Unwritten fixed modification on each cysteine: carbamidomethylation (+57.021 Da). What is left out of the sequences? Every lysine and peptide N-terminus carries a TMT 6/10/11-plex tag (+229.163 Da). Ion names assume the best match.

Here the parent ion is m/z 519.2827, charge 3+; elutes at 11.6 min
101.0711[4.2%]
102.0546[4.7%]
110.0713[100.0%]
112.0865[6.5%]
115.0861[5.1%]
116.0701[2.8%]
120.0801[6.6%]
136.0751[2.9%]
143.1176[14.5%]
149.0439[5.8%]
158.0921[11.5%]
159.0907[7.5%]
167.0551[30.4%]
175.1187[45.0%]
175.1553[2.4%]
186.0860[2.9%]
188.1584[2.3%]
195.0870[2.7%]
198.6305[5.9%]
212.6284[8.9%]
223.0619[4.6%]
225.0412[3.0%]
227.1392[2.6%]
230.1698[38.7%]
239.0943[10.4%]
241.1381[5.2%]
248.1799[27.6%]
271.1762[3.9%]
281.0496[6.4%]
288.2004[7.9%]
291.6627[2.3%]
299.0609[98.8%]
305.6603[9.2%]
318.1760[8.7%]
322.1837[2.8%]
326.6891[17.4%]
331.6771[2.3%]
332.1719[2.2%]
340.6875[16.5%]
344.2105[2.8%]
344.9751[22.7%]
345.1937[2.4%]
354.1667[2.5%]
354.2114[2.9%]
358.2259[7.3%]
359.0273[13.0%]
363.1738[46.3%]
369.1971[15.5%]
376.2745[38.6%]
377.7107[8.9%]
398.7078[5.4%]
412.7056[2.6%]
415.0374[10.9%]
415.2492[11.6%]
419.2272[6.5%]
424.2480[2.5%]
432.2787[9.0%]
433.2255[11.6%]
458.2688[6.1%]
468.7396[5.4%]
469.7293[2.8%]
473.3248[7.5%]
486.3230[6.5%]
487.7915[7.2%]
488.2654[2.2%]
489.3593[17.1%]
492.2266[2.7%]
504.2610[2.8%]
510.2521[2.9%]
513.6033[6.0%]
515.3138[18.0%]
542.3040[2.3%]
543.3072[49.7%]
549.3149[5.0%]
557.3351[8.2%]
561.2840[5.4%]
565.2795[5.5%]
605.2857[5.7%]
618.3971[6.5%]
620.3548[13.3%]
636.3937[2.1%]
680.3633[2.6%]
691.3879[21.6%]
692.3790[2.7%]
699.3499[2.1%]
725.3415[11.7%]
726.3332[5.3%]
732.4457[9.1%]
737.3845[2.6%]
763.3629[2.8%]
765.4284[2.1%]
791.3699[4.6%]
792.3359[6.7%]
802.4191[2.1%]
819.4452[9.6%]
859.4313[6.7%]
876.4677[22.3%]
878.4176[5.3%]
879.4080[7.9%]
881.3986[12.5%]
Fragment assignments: 110.0713 imm. H, 543.3072 b3+, 175.1187 y1+, 230.1698 whole tag, 876.4677 y8+, 691.3879 y6+, 515.3138 a3+, 340.6875 b4++, 369.1971 b5++, 620.3548 y5+, 415.2492 b2+, 433.2255 b6++, 158.0921 y1-NH3+, 819.4452 y7+, 288.2004 y2+, 358.2259 b1+, 859.4313 y8-NH3+, 120.0801 imm. F, 112.0865 imm. R-NH3, 513.6033 p-NH3+++, 561.2840 b9++, 468.7396 b7++, 549.3149 y4+, 101.0711 imm. Q, 271.1762 y2-NH3+, 504.2610 b8++, 680.3633 b4+, 737.3845 b5+, 331.6771 b4-H2O++, 332.1719 b4-NH3++, 802.4191 y7-NH3+
Potential peptides:
#1 QGQHGQAANFLR: almost certain, 99%
Mods: only the fixed ones
Formula: C64[13C]4H107N22[15N]O19
Order not shown by the fragments: none

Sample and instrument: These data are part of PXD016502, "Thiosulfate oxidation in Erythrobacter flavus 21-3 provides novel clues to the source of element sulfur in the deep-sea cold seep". Species: Qipengyuania flava. Experimental condition: strain: 21-3; genome: CP032228; material: cells; genotype: wild type; medium: 2216E marine broth in artificial seawater. Protein cleavage by trypsin. Instrument: Q Exactive Plus; fragmentation: HCD.